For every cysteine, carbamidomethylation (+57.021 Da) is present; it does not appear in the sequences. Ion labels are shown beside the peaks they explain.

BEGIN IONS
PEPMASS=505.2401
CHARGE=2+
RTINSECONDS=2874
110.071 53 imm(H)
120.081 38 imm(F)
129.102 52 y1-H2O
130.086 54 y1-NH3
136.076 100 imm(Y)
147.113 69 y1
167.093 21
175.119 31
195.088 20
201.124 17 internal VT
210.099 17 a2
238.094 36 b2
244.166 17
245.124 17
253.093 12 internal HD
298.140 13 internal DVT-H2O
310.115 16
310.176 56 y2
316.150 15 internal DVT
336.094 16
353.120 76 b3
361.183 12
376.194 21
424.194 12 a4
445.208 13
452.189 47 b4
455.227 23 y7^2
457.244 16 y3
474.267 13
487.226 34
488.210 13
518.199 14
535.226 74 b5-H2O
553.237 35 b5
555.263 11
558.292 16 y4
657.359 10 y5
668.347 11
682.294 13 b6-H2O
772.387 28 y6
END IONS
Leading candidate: [+43.0058]-GHDVTFYK - very strong, 99%
Precursor error: -0.8 ppm
Species: Homo sapiens
Order not fixed by the main ion series: none

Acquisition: Source organism: Homo sapiens. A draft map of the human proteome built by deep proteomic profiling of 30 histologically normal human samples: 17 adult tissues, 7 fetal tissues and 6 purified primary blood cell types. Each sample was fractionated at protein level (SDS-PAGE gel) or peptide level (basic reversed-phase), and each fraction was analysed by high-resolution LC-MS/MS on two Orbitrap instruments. Sample conditions: clinical group: histologically normal; time: fetal; material: placenta; extract: basic reversed-phase peptide fractionation; method: basic reversed-phase fractionation, LTQ Orbitrap Elite; fraction: 21. The proteins were cleaved with trypsin. Fragmentation: HCD.